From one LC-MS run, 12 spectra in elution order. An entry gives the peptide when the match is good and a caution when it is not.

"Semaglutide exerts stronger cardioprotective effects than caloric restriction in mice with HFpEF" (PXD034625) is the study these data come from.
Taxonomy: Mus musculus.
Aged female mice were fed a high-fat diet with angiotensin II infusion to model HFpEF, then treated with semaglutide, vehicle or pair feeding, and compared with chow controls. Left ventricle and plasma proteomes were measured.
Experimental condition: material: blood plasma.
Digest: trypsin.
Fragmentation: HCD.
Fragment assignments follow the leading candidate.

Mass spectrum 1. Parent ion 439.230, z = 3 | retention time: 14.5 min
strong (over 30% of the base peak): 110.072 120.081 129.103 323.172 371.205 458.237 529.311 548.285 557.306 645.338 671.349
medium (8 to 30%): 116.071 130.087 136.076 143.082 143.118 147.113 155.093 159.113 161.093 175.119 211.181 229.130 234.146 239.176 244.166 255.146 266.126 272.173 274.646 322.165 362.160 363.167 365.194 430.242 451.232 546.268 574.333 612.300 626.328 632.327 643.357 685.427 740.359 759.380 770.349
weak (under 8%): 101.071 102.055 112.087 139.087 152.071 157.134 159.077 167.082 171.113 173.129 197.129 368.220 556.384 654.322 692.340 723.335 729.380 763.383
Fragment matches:
* 112.087 = Imm-R-NH3
* 120.081 = b(2)-NH3 2+
* 136.076 = Imm-Y
* 175.119 = y(1)
* 255.146 = y(2)-NH3
* 272.173 = y(2)
* 274.646 = y(4) 2+
* 323.172 = y(5) 2+
* 371.205 = b(3)
* 430.242 = a(4)
* 458.237 = b(4)
* 529.311 = a(5)
* 548.285 = y(4)
* 557.306 = b(5)
* 643.357 = a(6)
* 645.338 = y(5)
* 654.322 = b(6)-NH3
* 671.349 = b(6)
* 759.380 = y(6)
Peptide candidates:
1) RVDSVNPP[+15.9949]YPR: tentative, 60%
2) something else: tentative, 40%

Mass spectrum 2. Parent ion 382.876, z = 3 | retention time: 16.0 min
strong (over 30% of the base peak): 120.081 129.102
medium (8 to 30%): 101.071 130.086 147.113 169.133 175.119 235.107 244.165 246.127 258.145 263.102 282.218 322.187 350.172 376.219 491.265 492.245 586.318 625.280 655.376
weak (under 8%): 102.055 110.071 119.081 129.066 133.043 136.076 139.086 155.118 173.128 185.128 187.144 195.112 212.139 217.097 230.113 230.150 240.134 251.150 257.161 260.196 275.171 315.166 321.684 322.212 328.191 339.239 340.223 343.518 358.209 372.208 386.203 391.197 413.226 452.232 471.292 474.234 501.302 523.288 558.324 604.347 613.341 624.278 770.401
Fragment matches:
* 101.071 = Imm-Q
* 120.081 = Imm-F
* 129.102 = y(1)-H2O
* 130.086 = y(1)-NH3
* 147.113 = y(1)
* 212.139 = b(2)-H2O
* 230.150 = b(2)
* 257.161 = y(2)-H2O
* 258.145 = y(2)-NH3
* 275.171 = y(2)
* 328.191 = y(6) 2+
* 358.209 = y(3)-H2O
* 376.219 = y(3)
* 386.203 = b(7) 2+
* 391.197 = int. KFD
* 471.292 = y(4)-H2O
* 474.234 = b(4)-H2O
* 492.245 = b(4)
* 523.288 = y(9) 2+
* 558.324 = y(5)
* 655.376 = y(6)
* 770.401 = y(7)
Peptide candidates:
1) TKFDPS[-18.0106]LTQK: tentative, 60%
2) TKFDPSLT[-18.0106]QK: speculative, 20%
3) something else: speculative, 20%

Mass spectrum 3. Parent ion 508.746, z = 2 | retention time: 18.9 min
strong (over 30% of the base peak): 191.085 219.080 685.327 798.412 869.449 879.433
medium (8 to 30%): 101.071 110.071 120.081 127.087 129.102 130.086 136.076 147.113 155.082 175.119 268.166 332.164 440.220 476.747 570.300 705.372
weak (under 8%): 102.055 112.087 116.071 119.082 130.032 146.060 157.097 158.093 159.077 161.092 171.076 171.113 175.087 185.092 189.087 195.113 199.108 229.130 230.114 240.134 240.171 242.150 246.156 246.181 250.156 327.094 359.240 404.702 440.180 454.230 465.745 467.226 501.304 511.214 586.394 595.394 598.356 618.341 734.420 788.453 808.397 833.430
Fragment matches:
* 112.087 = Imm-R-NH3
* 155.082 = b(2)-CH4SO
* 158.093 = y(1)-NH3
* 171.113 = int. GL
* 175.119 = y(1)
* 191.085 = a(2)
* 219.080 = b(2)
* 229.130 = y(2)-NH3
* 242.150 = int. GLA
* 246.156 = y(2)
* 268.166 = b(3)-CH4SO
* 327.094 = int. DN[-17.0265]GG
* 332.164 = b(3)
* 359.240 = y(3)
* 476.747 = parent-CH4SO 2+
* 570.300 = y(6)
* 685.327 = y(7)
* 798.412 = y(8)
* 869.449 = y(9)
Peptide candidates:
1) M[+15.9949]ALDN[-17.0265]GGLAR: fair, 70%
2) something else: speculative, 30%

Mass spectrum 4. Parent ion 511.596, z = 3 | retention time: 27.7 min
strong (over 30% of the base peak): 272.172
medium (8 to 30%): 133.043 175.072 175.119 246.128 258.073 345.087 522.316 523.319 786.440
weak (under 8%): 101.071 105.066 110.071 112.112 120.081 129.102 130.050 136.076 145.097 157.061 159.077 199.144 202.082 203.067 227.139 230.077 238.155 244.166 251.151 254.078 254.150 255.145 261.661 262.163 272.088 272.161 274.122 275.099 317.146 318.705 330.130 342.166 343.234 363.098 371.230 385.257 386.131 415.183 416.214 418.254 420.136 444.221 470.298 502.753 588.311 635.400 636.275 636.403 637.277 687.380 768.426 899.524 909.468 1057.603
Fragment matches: none made
Peptide candidates: unidentified

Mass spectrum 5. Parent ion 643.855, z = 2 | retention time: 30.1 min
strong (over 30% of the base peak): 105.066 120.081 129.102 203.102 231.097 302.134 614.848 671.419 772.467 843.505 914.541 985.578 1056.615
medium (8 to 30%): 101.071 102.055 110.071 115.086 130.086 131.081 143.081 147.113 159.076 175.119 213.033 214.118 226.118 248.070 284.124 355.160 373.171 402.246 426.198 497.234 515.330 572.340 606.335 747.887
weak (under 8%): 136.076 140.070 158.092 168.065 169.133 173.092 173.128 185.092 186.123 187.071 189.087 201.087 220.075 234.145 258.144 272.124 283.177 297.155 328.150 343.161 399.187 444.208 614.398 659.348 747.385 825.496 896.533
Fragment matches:
* 102.055 = Imm-E
* 115.086 = int. AA-CO
* 131.081 = int. TG-CO
* 143.081 = int. AA
* 158.092 = y(1)-NH3
* 159.076 = int. TG
* 173.092 = int. AT
* 175.119 = y(1)
* 201.087 = int. EA
* 203.102 = a(2)
* 214.118 = int. AAA
* 231.097 = b(2)
* 258.144 = int. TGV
* 272.124 = int. EAA
* 284.124 = b(3)-H2O
* 302.134 = b(3)
* 343.161 = int. EAAA
* 355.160 = b(4)-H2O
* 373.171 = b(4)
* 402.246 = y(4)
* 426.198 = b(5)-H2O
* 444.208 = b(5)
* 497.234 = b(6)-H2O
* 515.330 = y(5)
* 614.398 = y(6)
* 671.419 = y(7)
* 772.467 = y(8)
* 825.496 = y(9)-H2O
* 843.505 = y(9)
* 896.533 = y(10)-H2O
* 914.541 = y(10)
* 985.578 = y(11)
* 1056.615 = y(12)
Peptide candidates:
1) TEAAAATGVIGGIR: firm, 99%

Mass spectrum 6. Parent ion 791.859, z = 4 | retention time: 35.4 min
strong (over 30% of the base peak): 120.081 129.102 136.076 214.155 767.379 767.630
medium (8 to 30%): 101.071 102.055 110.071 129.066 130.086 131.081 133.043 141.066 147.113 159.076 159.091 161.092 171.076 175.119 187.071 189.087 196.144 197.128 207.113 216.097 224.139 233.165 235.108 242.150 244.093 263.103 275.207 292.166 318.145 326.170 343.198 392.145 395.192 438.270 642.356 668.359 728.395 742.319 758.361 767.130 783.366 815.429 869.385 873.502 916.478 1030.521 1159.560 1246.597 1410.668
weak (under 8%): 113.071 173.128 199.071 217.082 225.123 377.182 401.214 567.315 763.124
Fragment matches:
* 101.071 = a(1)
* 102.055 = Imm-E
* 120.081 = Imm-F
* 129.102 = y(1)-H2O
* 130.086 = y(1)-NH3
* 133.043 = Imm-C(cam)
* 136.076 = Imm-Y
* 147.113 = y(1)
* 159.076 = int. AD-CO
* 161.092 = int. TS-CO
* 171.076 = int. TS-H2O
* 187.071 = int. AD
* 189.087 = int. TS
* 199.071 = int. SE-H2O
* 207.113 = int. SF-CO
* 214.155 = a(2)
* 216.097 = int. NT
* 217.082 = int. SE
* 224.139 = b(2)-H2O
* 225.123 = b(2)-NH3
* 235.108 = int. SF
* 242.150 = b(2)
* 244.093 = int. EN
* 275.207 = y(2)
* 292.166 = int. YK
* 326.170 = b(3)-NH3
* 343.198 = b(3)
* 438.270 = y(3)
* 567.315 = y(4)
* 668.359 = y(5)
* 815.429 = y(6)
* 869.385 = b(15)-NH3 2+
* 916.478 = y(7)
* 1030.521 = y(8)
* 1159.560 = y(9)
* 1246.597 = y(10)
Peptide candidates:
1) QLTSFIEKGQEM[+15.9949]C[+57.0215]ADYSENTFTEYKK at M+1: fair, 70%
2) QLTSFIEKGQ[+0.9840]EM[+15.9949]C[+57.0215]ADYSENTFTEYKK: speculative, 15%
3) something else: speculative, 15%

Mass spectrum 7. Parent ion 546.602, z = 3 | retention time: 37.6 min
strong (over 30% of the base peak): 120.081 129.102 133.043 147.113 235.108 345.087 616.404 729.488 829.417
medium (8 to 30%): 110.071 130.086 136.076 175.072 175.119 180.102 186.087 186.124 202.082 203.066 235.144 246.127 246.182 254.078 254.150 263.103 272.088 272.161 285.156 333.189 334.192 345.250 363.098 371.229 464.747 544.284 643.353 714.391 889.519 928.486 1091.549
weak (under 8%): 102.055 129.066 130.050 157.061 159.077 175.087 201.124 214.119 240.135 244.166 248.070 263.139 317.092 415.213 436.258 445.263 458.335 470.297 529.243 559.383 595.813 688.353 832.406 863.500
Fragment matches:
* 120.081 = Imm-F
* 136.076 = Imm-Y
* 175.119 = y(1)
* 235.108 = a(2)
* 263.103 = b(2)
* 285.156 = int. ANV
* 415.213 = y(8) 2+
* 464.747 = y(9) 2+
* 529.243 = b(5)-H2O
* 544.284 = y(5)
* 595.813 = y(11) 2+
* 643.353 = y(6)
* 688.353 = y(13) 2+
* 714.391 = y(7)
* 829.417 = y(8)
* 928.486 = y(9)
* 1091.549 = y(10)
Peptide candidates:
1) DFANVYVDAVKD[-18.0106]SGR: tentative, 55%
2) DFANVYVDAVKDS[-18.0106]GR: speculative, 30%

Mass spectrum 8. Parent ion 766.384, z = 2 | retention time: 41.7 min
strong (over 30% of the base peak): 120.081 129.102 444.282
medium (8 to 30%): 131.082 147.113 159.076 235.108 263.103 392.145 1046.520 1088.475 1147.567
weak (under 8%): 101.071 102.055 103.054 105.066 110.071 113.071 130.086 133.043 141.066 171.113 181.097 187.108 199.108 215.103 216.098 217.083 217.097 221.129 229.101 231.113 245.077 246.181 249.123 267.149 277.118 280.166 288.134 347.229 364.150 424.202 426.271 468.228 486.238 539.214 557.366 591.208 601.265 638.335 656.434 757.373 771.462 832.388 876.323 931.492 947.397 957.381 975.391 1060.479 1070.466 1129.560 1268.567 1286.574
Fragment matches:
* 129.102 = y(1)-H2O
* 130.086 = y(1)-NH3
* 133.043 = Imm-C(cam)
* 147.113 = y(1)
* 229.101 = a(2)
* 246.181 = y(2)
* 347.229 = y(3)
* 426.271 = y(4)-H2O
* 444.282 = y(4)
* 468.228 = b(4)-H2O
* 486.238 = b(4)
* 557.366 = y(5)
* 601.265 = b(5)
* 638.335 = y(11) 2+
* 656.434 = y(6)
* 757.373 = parent-H2O 2+
* 771.462 = y(7)
* 876.323 = b(7)
* 931.492 = y(8)
* 947.397 = a(8)
* 957.381 = b(8)-H2O
* 975.391 = b(8)
* 1046.520 = y(9)
* 1060.479 = a(9)
* 1070.466 = b(9)-H2O
* 1088.475 = b(9)
* 1129.560 = y(10)-H2O
* 1147.567 = y(10)
* 1268.567 = b(11)-H2O
* 1286.574 = b(11)
Peptide candidates:
1) C[+39.9949]IKTDC[+57.0215]DVLPTVK: tentative, 40%
2) something else: tentative, 60%

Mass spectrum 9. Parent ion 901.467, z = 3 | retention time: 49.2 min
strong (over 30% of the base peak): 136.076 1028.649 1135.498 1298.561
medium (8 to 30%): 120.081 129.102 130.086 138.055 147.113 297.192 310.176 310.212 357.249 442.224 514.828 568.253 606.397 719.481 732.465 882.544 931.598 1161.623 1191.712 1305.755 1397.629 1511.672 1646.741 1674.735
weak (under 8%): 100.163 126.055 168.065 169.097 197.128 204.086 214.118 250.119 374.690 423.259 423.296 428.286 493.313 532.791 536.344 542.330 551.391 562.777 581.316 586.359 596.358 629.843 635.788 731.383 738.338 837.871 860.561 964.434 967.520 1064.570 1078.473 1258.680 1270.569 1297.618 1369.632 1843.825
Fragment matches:
* 120.081 = Imm-F
* 129.102 = y(1)-H2O
* 130.086 = y(1)-NH3
* 136.076 = Imm-Y
* 147.113 = y(1)
* 169.097 = int. PA
* 197.128 = int. PV
* 214.118 = int. VN
* 297.192 = int. PAK
* 310.176 = y(2)
* 310.212 = int. PVL
* 423.259 = y(3)
* 423.296 = int. PVLL
* 493.313 = int. PAKPV
* 514.828 = y(9) 2+
* 536.344 = y(4)
* 568.253 = b(10) 2+
* 586.359 = int. PVLLY
* 596.358 = y(10) 2+
* 606.397 = int. PAKPVL
* 732.465 = y(6)
* 738.338 = b(6)
* 837.871 = b(14) 2+
* 860.561 = y(7)
* 931.598 = y(8)
* 964.434 = b(8)
* 1028.649 = y(9)
* 1078.473 = b(9)
* 1135.498 = b(10)
* 1191.712 = y(10)
* 1270.569 = a(11)
* 1298.561 = b(11)
* 1305.755 = y(11)
* 1369.632 = a(12)
* 1397.629 = b(12)
* 1511.672 = b(13)
* 1646.741 = a(14)
* 1674.735 = b(14)
Peptide candidates:
1) C[+39.9949]PFPPRPENGYVNYPAKPVLLYK: fair, 65%
2) something else: speculative, 35%

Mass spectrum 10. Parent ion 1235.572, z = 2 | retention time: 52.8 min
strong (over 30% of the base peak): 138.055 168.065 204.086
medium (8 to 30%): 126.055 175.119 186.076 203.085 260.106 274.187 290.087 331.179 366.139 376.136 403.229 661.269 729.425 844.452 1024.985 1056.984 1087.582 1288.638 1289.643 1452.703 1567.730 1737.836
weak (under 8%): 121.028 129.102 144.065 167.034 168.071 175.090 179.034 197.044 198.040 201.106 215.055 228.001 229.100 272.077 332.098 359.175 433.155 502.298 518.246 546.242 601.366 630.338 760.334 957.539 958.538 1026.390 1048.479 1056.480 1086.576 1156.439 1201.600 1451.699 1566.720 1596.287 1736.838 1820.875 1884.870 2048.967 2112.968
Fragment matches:
* 175.090 = a(2)
* 175.119 = y(1)
* 203.085 = b(2)
* 260.106 = b(3)
* 274.187 = y(2)
* 331.179 = a(4)
* 359.175 = b(4)
* 376.136 = int. PM[+15.9949]M
* 403.229 = y(3)
* 433.155 = int. PM[+15.9949]MG
* 502.298 = y(4)
* 546.242 = int. PM[+15.9949]MGL
* 601.366 = y(5)
* 661.269 = int. PM[+15.9949]MGLD
* 729.425 = y(6)
* 844.452 = y(7)
* 957.539 = y(8)
* 958.538 = y(8) M+1
* 1056.480 = y(18) 2+
* 1086.576 = y(9)
* 1087.582 = y(9) M+1
* 1201.600 = y(10)
* 1288.638 = y(11)
* 1289.643 = y(11) M+1
* 1451.699 = y(12)
* 1452.703 = y(12) M+1
* 1566.720 = y(13)
* 1567.730 = y(13) M+1
* 1736.838 = y(15)
* 1737.836 = y(15) M+1
Peptide candidates:
1) AMGVPM[+15.9949]MGLDYSDEIN[+0.9840]QVVEVR: tentative, 50%
2) AMGVPMM[+15.9949]GLDYSDEIN[+0.9840]QVVEVR: tentative, 45%

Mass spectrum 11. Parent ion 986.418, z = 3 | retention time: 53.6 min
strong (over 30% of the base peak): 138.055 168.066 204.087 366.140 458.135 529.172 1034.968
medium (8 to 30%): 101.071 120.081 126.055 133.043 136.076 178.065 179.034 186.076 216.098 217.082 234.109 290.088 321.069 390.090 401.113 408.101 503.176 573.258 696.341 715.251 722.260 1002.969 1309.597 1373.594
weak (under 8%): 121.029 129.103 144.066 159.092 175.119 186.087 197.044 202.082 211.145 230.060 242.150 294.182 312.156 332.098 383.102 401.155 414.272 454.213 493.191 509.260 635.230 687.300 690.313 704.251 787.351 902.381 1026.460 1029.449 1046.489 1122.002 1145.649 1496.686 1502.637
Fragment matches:
* 101.071 = Imm-Q
* 133.043 = Imm-C(cam)
* 159.092 = Imm-W
* 175.119 = y(1)
* 294.182 = int. PPV
* 383.102 = b(3)-H2O
* 401.113 = b(3)
* 454.213 = int. PPVC[+57.0215]
* 458.135 = b(4)
* 509.260 = y(4)-CH4SO
* 529.172 = b(5)
* 573.258 = y(4)
* 687.300 = y(11) 2+
* 696.341 = int. PPVC[+57.0215]LE
* 715.251 = b(6)
* 787.351 = y(6)
* 902.381 = y(7)
* 1002.969 = y(17)-CH4SO 2+
* 1026.460 = y(17)-NH3 2+
* 1034.968 = y(17) 2+
* 1122.002 = y(19) 2+
* 1309.597 = y(11)-CH4SO
* 1373.594 = y(11)
* 1502.637 = y(12)
Peptide candidates:
1) C[+39.9949]EQGAWSSPPVC[+57.0215]LEPC[+57.0215]TIDVDHM[+15.9949]NR: speculative, 35%
2) something else: fair, 65%

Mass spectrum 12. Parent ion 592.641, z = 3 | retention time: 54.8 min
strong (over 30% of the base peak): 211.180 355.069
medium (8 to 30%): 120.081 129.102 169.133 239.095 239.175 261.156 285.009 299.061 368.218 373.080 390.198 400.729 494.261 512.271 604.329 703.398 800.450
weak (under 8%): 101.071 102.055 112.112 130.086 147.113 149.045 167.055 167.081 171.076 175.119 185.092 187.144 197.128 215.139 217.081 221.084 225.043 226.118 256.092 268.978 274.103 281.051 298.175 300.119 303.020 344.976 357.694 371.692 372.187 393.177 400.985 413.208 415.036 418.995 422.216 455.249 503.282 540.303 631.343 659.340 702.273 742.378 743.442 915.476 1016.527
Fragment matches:
* 102.055 = Imm-E
* 112.112 = a(1)
* 120.081 = Imm-F
* 129.102 = y(1)-H2O
* 130.086 = y(1)-NH3
* 147.113 = y(1)
* 169.133 = int. PV-CO
* 187.144 = int. TI-CO
* 197.128 = int. PV
* 211.180 = a(2)
* 215.139 = int. TI
* 217.081 = int. ES
* 239.175 = b(2)
* 256.092 = int. ESG-H2O
* 261.156 = y(2)
* 274.103 = int. ESG
* 298.175 = int. PVT
* 368.218 = b(3)
* 372.187 = y(3)-H2O
* 390.198 = y(3)
* 393.177 = int. SGFT
* 400.729 = y(7) 2+
* 455.249 = b(4)
* 494.261 = b(5)-H2O
* 503.282 = y(4)
* 512.271 = b(5)
* 540.303 = int. PVTIE
* 604.329 = y(5)
* 631.343 = a(6)
* 659.340 = b(6)
* 703.398 = y(6)
* 742.378 = b(7)-H2O
* 800.450 = y(7)
* 915.476 = y(8)
* 1016.527 = y(9)
Peptide candidates:
1) [+26.0157]-LVESGFTTDPVTIENK: good, 90%